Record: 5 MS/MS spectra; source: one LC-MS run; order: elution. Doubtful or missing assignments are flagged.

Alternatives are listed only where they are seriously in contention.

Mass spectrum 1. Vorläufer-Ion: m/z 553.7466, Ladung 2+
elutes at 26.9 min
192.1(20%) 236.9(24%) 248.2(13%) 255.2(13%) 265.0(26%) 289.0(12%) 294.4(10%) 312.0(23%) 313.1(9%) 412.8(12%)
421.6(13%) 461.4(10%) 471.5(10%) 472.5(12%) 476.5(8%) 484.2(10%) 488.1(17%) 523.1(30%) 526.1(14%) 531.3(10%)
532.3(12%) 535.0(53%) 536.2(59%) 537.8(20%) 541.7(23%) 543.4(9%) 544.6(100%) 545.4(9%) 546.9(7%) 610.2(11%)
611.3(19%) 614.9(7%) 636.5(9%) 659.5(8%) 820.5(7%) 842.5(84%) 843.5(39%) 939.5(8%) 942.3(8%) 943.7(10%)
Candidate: YTSC[+71.0371]ETGFK, probability 90%
Marked peaks: 236.9 is a2 | 265.0 is b2 | 421.6 is y7²⁺ | 472.5 is y8²⁺ | 526.1 is b4 | 544.6 is precursor-H2O²⁺ | 842.5 is y7 | 843.5 is y7 13C | 942.3 is b8-H2O

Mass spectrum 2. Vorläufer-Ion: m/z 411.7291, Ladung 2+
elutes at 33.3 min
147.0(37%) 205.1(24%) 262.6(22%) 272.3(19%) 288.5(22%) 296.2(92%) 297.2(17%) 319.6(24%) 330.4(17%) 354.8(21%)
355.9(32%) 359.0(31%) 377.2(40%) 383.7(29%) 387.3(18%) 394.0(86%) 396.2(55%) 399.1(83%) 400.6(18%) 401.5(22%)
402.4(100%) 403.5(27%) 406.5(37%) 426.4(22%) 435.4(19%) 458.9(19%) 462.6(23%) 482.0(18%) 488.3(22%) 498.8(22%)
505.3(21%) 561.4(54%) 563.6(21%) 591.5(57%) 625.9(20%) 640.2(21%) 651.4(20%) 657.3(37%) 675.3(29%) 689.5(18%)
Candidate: none found

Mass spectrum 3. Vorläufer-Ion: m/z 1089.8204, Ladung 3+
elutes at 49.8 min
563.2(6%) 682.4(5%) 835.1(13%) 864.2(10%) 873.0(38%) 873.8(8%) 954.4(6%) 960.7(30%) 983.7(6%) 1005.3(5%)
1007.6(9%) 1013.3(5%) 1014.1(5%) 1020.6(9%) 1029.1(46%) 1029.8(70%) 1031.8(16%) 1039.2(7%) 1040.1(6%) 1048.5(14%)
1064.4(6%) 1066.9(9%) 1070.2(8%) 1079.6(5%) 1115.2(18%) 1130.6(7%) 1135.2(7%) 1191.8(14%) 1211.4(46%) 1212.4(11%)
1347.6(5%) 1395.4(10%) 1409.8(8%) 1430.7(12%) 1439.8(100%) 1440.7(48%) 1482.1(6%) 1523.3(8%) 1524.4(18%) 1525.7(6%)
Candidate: SSSQPSSC[+71.0371]C[+71.0371]SDPSKPGGNVEGATQSLAEQMR, probability 90%
Marked peaks: 563.2 is y4 | 835.1 is b8 | 873.0 is y17²⁺ | 1029.1 is y20²⁺ | 1029.8 is b20-H2O²⁺ | 1031.8 is y29³⁺ | 1039.2 is b20²⁺ | 1211.4 is b11 | 1212.4 is b11 13C | 1347.6 is y25²⁺ | 1395.4 is b13 | 1430.7 is y27-H2O²⁺ | 1439.8 is y27²⁺ | 1482.1 is b29²⁺ | 1523.3 is b14

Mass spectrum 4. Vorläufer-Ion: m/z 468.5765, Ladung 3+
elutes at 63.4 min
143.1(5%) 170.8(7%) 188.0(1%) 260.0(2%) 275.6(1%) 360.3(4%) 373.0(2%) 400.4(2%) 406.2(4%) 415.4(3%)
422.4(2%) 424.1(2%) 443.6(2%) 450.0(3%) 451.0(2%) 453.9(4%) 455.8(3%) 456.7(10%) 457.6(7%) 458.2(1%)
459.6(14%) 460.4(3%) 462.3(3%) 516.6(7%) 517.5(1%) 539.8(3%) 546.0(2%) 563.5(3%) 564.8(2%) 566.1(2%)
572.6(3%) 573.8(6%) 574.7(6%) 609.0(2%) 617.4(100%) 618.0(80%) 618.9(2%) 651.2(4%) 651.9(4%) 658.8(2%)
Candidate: AVNGETLKTGGDNK, probability 80%
Marked peaks: 360.3 is y7²⁺ | 617.4 is y12²⁺

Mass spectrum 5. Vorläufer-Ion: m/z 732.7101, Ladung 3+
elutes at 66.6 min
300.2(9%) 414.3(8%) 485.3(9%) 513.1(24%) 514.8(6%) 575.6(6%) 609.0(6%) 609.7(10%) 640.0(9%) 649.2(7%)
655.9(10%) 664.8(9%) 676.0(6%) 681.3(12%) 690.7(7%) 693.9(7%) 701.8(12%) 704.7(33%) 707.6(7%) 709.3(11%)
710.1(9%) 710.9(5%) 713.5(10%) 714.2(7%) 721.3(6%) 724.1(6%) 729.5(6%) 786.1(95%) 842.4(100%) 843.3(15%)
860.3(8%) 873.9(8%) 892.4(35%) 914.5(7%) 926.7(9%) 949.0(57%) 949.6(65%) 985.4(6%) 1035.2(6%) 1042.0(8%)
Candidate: IWNVIYEENC[+71.0371]FKPQTIK, probability 90%
Marked peaks: 300.2 is b2 | 414.3 is b3 | 485.3 is a4 | 513.1 is b4 | 575.6 is y9²⁺ | 640.0 is y10²⁺ | 704.7 is y11²⁺ | 786.1 is y12²⁺ | 842.4 is y13²⁺ | 892.4 is y14²⁺ | 949.0 is y15²⁺ | 1042.0 is y16²⁺

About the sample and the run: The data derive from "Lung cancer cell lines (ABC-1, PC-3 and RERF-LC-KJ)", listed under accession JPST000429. Taxon: Homo sapiens. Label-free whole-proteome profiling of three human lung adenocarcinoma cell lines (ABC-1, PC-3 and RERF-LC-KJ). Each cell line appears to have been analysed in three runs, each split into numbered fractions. Experimental condition: strain: RERF-LC-KJ; material: cells; health: lung adenocarcinoma. Protease used: trypsin. Spectra were acquired by CID fragmentation; the instrument was LTQ Orbitrap. Expect fragment mass errors of up to 0.5 m/z.